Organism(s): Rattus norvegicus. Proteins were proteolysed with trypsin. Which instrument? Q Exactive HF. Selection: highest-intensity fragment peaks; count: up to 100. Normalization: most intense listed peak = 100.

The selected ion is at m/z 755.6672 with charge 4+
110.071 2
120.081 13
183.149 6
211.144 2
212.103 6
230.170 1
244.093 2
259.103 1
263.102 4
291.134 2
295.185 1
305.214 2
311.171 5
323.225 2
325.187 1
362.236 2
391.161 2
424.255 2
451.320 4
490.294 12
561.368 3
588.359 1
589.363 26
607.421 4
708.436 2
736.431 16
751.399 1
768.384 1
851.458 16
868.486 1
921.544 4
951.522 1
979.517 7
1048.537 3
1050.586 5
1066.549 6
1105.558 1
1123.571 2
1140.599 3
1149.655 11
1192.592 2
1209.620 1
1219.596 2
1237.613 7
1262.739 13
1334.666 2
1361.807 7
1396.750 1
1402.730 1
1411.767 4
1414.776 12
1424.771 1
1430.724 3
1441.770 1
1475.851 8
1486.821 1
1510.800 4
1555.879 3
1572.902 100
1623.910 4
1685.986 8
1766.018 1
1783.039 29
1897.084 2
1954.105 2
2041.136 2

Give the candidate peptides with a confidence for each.
[TMTpro]-GQVFDQSGNPLPNVIVEAQDRK[TMTpro] 99%

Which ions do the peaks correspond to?
120.081: immonium F | 183.149: int(PL-28) | 211.144: int(PL) | 212.103: int(NP) | 244.093: int(DQ) | 259.103: int(SGN) | 263.102: int(FD) | 305.214: intact tag | 311.171: int(PNV) | 325.187: int(NPL) | 362.236: b1 | 391.161: int(FDQ) | 424.255: int(LPNV) | 451.320: y1 | 490.294: b2 | 561.368: a3 | 589.363: b3 | 607.421: y2 | 708.436: a4 | 736.431: b4 | 851.458: b5 | 921.544: y5 | 951.522: a6 | 979.517: b6 | 1048.537: b7-18 | 1050.586: y6 | 1066.549: b7 | 1105.558: b8-18 | 1123.571: b8 | 1149.655: y7 | 1209.620: a9 | 1219.596: b9-18 | 1237.613: b9 | 1262.739: y8 | 1334.666: b10 | 1361.807: y9 | 1430.724: b11-17 | 1475.851: y10 | 1555.879: y11-17 | 1572.902: y11 | 1685.986: y12 | 1766.018: y13-17 | 1783.039: y13 | 1897.084: y14 | 1954.105: y15 | 2041.136: y16

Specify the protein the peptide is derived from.
Carboxypeptidase M (Cpm, A6IGT0), residues 317 to 338.